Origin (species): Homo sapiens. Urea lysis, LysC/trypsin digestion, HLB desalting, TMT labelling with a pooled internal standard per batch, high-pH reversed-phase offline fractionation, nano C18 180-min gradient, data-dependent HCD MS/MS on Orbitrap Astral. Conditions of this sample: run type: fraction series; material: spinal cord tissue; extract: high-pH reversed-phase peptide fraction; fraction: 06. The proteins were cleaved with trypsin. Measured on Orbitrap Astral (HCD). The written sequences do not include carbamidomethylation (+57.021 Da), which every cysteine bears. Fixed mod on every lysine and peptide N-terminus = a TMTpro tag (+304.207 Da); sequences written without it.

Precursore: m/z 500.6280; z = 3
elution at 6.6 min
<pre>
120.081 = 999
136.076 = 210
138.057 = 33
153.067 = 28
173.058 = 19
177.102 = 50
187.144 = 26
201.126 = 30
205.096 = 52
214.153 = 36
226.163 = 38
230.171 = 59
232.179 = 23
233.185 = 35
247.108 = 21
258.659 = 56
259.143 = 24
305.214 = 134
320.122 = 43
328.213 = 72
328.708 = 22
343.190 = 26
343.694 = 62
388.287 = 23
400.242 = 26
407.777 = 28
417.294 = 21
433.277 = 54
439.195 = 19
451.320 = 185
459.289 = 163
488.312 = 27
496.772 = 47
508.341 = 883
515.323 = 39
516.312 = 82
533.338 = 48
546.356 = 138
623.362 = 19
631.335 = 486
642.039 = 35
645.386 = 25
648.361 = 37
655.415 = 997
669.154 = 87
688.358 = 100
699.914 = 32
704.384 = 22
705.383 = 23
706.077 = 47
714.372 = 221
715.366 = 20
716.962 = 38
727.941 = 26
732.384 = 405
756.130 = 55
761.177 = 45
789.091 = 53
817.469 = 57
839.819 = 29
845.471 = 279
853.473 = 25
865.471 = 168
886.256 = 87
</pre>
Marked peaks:
120.081  imm. F
177.102  internal FG-28
205.096  internal FG
226.163  y1(2+)
305.214  tag ion
328.213  y3(2+)
451.320  y1
459.289  b2
488.312  a3
508.341  y2
516.312  b3
631.335  b4
655.415  y3
714.372  b5-18
732.384  b5
817.469  a6
845.471  b6
Top candidate: PGGDTIFGK - very high, 99%
Mods: only the fixed ones; Theoretical neutral mass: 1498.8641 Da; Mass error: -1.3 ppm; Explained intensity: 70%; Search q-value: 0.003; Species: Homo sapiens; Measured neutral mass: 1498.862 Da; Order not shown by the fragments: P1-G2